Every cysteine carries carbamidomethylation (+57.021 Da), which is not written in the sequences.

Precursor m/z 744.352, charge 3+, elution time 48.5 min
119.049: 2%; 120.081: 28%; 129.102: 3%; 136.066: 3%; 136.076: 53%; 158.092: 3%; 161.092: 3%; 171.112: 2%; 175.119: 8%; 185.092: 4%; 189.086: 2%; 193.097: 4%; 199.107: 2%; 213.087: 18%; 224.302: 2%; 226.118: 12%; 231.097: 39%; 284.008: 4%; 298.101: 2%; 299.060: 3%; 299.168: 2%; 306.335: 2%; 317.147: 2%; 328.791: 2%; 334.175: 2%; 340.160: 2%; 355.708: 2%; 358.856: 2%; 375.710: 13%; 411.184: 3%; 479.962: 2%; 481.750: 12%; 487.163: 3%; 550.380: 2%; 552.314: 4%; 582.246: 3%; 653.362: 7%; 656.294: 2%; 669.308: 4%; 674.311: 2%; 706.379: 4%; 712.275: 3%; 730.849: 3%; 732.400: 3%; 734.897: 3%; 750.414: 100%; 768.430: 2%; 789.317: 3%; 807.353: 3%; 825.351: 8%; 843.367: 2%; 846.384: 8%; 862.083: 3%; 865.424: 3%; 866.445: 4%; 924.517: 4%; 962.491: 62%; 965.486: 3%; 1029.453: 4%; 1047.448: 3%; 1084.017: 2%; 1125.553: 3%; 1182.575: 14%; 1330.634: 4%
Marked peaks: 175.119 y1 +R | 552.314 y4 +YLT | 653.362 y5 +T | 750.414 y6 +P | 375.710 y6^2 | 962.491 y8 +PD | 481.750 y8^2 | 1125.553 y9 +Y | 1182.575 y10 +G | 189.086 b2 +TS | 789.317 b8 | 158.092 y1-17 | 732.400 y6-18 | 161.092 a2 | 171.112 int. PT-28 | 185.092 int. PD-28 | 199.107 int. PT | 213.087 int. PD | 226.118 int. PQ | 340.160 int. GGPQ | 411.184 int. PDPT | 120.081 imm. F | 136.076 imm. Y
Peptide matches:
* TSCTGGPQLFGYPDPTYLTR (very high)
Elemental formula: C99H147N25O32S; Share of listed intensity explained: 69%; Bond coverage: 9 of 19; Protein match: Probable E3 ubiquitin-protein ligase DTX3 (DTX3, Q8N9I9); Taxon: Homo sapiens; Observed mass: 2230.034 Da; Order taken from the database: T1-S2, C3-Q8, L9-F10, P13-D14, Y17-T19

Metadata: Species: Homo sapiens. The protein sample was treated with trypsin for digestion. The fragments were produced by HCD.